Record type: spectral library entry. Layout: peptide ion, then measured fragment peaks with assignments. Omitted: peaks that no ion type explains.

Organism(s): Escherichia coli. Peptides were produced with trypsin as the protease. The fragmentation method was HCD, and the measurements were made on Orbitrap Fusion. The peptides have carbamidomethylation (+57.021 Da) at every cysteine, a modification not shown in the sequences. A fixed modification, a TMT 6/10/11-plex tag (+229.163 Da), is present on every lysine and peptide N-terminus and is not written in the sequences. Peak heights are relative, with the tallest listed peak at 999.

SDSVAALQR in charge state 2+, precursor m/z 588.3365
158.0922 (70) = y1-NH3+
175.1188 (525) = y1+
242.1497 (80) = internal LQ
286.1508 (206) = y2-NH3+
303.1773 (72) = y2+
317.2083 (100) = b1+
399.2348 (87) = y3-NH3+
432.2351 (405) = b2+
487.2986 (55) = y4+
519.2671 (179) = b3+
558.3356 (96) = y5+
579.3306 (229) = precursor-H2O++
579.8232 (56) = precursor-NH3++
590.3405 (118) = a4+
618.3353 (379) = b4+
657.4036 (61) = y6+
661.3779 (51) = a5+
689.3723 (667) = b5+
732.4145 (77) = a6+
744.4354 (597) = y7+
760.4089 (999) = b6+
845.4990 (52) = a7+
859.4619 (139) = y8+
873.4928 (351) = b7+
1001.5506 (112) = b8+
ID confidence: 0.99